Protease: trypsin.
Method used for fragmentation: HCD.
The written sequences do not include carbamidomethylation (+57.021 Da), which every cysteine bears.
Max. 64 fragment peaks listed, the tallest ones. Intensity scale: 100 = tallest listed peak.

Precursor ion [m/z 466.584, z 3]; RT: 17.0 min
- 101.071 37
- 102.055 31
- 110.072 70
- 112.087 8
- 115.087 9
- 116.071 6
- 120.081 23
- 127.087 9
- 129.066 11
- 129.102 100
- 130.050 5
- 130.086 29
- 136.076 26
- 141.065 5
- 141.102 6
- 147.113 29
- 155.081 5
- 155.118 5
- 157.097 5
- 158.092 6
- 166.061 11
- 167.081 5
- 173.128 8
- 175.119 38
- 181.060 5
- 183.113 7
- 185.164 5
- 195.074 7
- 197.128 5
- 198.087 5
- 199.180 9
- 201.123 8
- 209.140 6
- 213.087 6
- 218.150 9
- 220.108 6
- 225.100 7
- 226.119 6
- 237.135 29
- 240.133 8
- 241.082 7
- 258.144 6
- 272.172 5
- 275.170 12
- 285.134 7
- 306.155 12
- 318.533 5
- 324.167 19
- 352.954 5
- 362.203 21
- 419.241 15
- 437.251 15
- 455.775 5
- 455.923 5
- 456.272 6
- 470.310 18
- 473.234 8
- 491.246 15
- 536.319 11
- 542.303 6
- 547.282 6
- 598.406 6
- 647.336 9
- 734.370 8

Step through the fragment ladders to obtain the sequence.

The precursor at m/z 466.584, charge 3+, has a neutral mass of 1396.730 Da.

Take water plus a proton (19.018) as the start and read the y series from the C-terminus:
y1 147.113: +128.095 = K
y2 218.150: +71.037 = A
y3 275.170: +57.020 = G
y4 362.203: +87.033 = S
y5 491.246: +129.043 = E
y 647.336: +156.090 = possibly R, or G + V
y 734.370: +87.034 = S
Gap between the last y ion and the whole peptide (MH+): 663.37 = a stretch of undetermined residues

Reading from the N-terminal end, the b series starts at a proton (1.007):
b2 237.135: +236.128 = possibly H + V
b3 324.167: +87.032 = S
b4 437.251: +113.084 = L/I
b5 536.319: +99.068 = V

Across the two ladders, b 536.319 to the complement of y 734.370: 128.06 = Q

Putting the steps together: <236.128>SLVQS<156.090>ESGAK. This is not a full sequence. Read L as L or I.

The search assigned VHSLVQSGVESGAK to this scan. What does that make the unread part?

VH weighs 236.127, for the gap of 236.128.
GV weighs 156.090, for the gap of 156.090.
Total: 1396.731 Da calculated, 1396.730 Da from the precursor.

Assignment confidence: 99%
Annotated peaks:
immonium Q	101.071
immonium E	102.055
immonium H	110.072
y1-H2O	129.102
y1-NH3	130.086
y1	147.113
y2-NH3	201.123
a2	209.140
y2	218.150
b2	237.135
y3-NH3	258.144
y3	275.170
b3-H2O	306.155
b3	324.167
y4	362.203
b4-H2O	419.241
b4	437.251
y5-H2O	473.234
y5	491.246
b5	536.319
y7	647.336
y8	734.370